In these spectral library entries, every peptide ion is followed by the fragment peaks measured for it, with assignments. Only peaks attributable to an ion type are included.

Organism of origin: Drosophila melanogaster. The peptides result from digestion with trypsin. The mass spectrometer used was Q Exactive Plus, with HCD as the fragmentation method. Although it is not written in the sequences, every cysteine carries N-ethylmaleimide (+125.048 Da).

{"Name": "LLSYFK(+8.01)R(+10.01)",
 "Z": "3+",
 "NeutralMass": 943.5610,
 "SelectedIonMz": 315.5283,
 "mz_array": [86.097,120.081,136.076,173.129,185.128,199.181,201.124,223.108,234.657,251.103,321.237,359.704,407.240,416.246,468.305,631.369,718.401],
 "intensity_array": [100.0,13.5,5.7,5.0,11.4,7.7,3.7,11.7,1.1,2.3,3.3,19.6,2.1,14.5,13.3,9.0,10.5],
 "ion": ["immonium L/I","immonium F","immonium Y","LS-CO internal","y_1","a_2","LS internal","SY-CO internal","y_3^2","SY internal","y_2","y_5^2","y_6-H2O^2","y_6^2","y_3","y_4","y_5"]}
Certainty: firm